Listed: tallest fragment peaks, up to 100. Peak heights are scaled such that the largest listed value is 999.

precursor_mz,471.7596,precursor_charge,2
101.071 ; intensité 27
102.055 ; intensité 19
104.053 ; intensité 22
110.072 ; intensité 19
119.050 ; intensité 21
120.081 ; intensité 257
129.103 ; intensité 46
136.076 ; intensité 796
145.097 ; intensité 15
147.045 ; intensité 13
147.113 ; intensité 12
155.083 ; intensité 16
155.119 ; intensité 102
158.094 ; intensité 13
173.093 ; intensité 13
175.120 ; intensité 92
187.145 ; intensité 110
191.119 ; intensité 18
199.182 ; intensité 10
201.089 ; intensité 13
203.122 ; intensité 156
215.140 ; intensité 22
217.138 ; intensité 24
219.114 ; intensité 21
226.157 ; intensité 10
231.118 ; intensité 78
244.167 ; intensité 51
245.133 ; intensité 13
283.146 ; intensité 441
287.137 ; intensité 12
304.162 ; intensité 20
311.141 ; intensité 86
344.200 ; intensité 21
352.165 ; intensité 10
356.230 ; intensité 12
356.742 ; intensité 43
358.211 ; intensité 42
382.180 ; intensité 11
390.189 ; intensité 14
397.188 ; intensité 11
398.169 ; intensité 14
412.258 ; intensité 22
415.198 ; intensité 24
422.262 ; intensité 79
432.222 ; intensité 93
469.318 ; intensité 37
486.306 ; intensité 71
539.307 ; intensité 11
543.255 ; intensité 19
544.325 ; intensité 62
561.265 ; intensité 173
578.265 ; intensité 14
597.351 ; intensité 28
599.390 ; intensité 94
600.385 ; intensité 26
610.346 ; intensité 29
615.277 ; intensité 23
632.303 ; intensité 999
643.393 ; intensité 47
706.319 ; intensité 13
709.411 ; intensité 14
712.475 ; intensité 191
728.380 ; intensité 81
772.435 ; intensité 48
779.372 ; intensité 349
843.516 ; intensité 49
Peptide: TLMGQPAPK
Reliability: 0.90
Modifications: none; Calculated monoisotopic mass: 941.5004 Da; Intensity explained: 14%; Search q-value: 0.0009; Protein: Indolepyruvate oxidoreductase subunit IorA (DEACI_1777, A0A8S0WN83); Measured neutral mass: 941.505 Da; Residues the ladder does not order: T1-L2, M3-Q5, P6-A7
Peak labels:
  147.11 y1
  244.17 y2
  412.26 y4
  728.38 y7
  215.14 b2
  129.10 y1-18
  226.16 y2-18
  779.37 b8-17
  187.15 a2
  101.07 immonium Q
  104.05 immonium M
Probably co-isolated: YFAEQER (2+), giving y1 175.12, y2 304.16, b2 311.14, b3 382.18, y3 432.22, y4 561.27, y5 632.30

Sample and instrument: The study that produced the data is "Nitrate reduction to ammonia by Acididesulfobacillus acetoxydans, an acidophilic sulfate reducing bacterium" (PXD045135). Organism: Acididesulfobacillus acetoxydans. The sample: strain: DSM 29876; material: cells; medium: anoxic basal medium with glycerol and yeast extract; time: mid-exponential phase; treatment: nitrate as electron acceptor (20 mM nitrate). Digestion was done with trypsin. Mass spectrometer: Orbitrap Exploris 480. Fragmentation method: HCD.